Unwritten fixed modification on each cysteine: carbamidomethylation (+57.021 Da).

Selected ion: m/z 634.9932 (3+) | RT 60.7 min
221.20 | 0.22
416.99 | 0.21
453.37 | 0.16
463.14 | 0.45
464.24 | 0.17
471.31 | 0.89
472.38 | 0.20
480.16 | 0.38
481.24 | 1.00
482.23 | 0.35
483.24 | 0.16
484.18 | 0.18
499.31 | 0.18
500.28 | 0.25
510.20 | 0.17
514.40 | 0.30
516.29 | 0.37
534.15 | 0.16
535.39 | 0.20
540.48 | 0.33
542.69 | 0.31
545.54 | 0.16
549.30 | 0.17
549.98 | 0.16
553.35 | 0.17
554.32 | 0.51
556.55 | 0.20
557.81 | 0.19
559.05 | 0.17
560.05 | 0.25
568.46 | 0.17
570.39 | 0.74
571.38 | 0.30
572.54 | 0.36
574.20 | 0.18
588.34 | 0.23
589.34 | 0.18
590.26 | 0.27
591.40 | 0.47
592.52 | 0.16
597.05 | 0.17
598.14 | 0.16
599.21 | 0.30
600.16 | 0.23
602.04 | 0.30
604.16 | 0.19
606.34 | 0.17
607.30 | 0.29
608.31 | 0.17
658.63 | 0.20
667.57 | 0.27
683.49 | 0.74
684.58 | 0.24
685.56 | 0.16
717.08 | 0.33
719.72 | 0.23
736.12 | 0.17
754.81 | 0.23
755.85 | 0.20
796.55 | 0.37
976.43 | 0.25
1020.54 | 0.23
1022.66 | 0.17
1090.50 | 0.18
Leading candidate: ESDMRDELMLIVPVQK (0.90)
Monoisotopic mass: 1901.9591 Da
Share of listed intensity explained: 37%
Bonds covered: 6 of 15
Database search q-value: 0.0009
Residues the ladder does not order: E1-M4, R5-L8, P13-K16
Fragment ions: [(463.14, "b4"), (471.31, "y4"), (472.38, "y4+i"), (481.24, "y12³⁺"), (553.35, "y5-NH3"), (554.32, "b9²⁺"), (570.39, "y5"), (571.38, "y5+i"), (667.57, "b11²⁺"), (683.49, "y6"), (684.58, "y6+i"), (717.08, "b12²⁺"), (796.55, "y7"), (976.43, "b8")]

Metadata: Derived from Trypanosoma cruzi Dm28c. Sample details: strain: Dm28c; genotype: wild type. Digestion was done with trypsin. Data acquired on LTQ Orbitrap XL ETD. Fragment tolerance: 0.5 m/z.